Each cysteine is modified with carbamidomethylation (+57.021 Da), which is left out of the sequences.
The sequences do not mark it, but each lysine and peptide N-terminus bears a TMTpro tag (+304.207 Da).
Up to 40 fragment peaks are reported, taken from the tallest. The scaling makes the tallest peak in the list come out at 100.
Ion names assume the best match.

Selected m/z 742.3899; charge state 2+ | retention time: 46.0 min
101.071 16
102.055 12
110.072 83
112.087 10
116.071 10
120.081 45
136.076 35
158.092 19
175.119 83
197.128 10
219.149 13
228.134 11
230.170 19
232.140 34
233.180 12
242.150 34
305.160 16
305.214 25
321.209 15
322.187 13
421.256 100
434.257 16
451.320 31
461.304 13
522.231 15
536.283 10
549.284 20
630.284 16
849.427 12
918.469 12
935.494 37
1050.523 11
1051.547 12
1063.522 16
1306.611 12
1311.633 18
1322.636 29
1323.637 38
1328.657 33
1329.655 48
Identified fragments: 101.071 immonium Q, 102.055 immonium E, 112.087 immonium R-NH3, 120.081 immonium F, 158.092 y1-NH3, 175.119 y1, 305.160 y2-NH3, 305.214 cleaved tag, 322.187 y2, 421.256 y3, 434.257 b1, 536.283 y4, 549.284 b2, 849.427 b5, 918.469 y8-NH3, 935.494 y8, 1050.523 y9, 1063.522 b7
Call: EN(+0.98)QTAVDVFR - near certain
Mods: deamidation on N2 | Precursor mass error: +0.9 ppm | Organism: Homo sapiens | Measured neutral mass: 1482.765 Da

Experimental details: The sample originates from Homo sapiens. Sample conditions: strain: HEK293; material: cells; fraction: 2. The protein sample was treated with trypsin for digestion. The instrument in this experiment was Q Exactive; ions were fragmented by HCD.